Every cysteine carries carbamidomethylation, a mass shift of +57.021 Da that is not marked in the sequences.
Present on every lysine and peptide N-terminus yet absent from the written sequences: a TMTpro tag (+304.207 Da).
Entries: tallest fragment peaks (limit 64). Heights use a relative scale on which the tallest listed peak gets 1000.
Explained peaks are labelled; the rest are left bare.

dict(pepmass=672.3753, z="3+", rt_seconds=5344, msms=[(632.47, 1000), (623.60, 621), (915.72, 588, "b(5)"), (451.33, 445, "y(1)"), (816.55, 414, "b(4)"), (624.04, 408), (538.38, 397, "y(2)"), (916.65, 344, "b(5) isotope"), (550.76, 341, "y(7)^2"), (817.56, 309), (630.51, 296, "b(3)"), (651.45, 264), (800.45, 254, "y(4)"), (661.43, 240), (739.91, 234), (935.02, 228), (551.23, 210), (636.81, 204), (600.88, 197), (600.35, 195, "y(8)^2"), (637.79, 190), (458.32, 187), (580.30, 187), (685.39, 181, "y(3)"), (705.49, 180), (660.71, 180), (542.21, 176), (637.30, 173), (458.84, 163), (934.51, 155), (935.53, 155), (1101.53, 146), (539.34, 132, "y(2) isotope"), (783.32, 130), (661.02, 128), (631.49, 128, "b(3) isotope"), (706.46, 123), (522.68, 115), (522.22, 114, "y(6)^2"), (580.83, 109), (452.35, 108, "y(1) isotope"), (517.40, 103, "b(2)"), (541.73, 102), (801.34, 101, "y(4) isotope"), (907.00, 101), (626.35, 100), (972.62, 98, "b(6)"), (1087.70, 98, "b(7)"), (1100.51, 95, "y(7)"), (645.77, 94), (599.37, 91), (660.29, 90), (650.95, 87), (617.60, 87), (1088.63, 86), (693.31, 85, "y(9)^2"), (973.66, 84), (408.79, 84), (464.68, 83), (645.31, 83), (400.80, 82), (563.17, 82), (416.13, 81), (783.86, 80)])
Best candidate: LVLWVGDQDM[Oxidation]SK (confidence 0.99)
Theoretical neutral mass: 2014.1054 Da
Mass error: -0.7 ppm
Share of listed intensity explained: 36%
Backbone bonds with an ion: 10 of 11
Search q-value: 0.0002
From protein: TraB protein (KY5_2571, A0A291Q7A6)
Location: 349-360
Precursor neutral mass: 2014.104 Da

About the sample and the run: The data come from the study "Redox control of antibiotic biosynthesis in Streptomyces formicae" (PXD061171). The analysed material came from Streptomyces formicae. Sample details: material: whole-cell biomass; medium: SFM agar; time: 5 days growth. Protease used: trypsin. How were the spectra acquired? On Orbitrap Eclipse, using CID. Expect fragment mass errors of up to 0.5 m/z.